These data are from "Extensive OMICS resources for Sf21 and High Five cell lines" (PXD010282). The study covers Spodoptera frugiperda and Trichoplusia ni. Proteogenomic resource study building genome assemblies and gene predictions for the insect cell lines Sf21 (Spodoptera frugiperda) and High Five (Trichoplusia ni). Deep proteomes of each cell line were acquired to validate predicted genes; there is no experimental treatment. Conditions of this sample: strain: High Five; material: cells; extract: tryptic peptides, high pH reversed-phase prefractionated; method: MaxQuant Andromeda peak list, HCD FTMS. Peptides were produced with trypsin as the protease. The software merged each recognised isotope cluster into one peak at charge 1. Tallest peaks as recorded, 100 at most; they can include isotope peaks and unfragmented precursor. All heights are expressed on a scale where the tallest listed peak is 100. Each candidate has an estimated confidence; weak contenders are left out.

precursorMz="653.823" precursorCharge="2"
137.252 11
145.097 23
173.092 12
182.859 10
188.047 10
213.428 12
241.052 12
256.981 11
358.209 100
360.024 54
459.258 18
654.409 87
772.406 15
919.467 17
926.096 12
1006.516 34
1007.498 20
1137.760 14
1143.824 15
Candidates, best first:
* TAQSFNAQTPGGK (prob. 90%)
Formula: C55H87N17O20
Calculated monoisotopic mass: 1305.6313 Da
Backbone bonds with an ion: 5 of 12
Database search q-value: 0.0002
Protein: Probable RNA-binding protein 19 (LOC113499013, A0A7E5W3E5)
Residues: 890-902
Taxon: Trichoplusia ni
Neutral mass: 1305.631 Da
Residues the ladder does not order: T1-A2, Q3-S4, N6-Q8, P10-K13
Assigned peaks:
y4 358.209
a2 145.097
y5 459.258
y9 919.467
y8 772.406
b2 173.092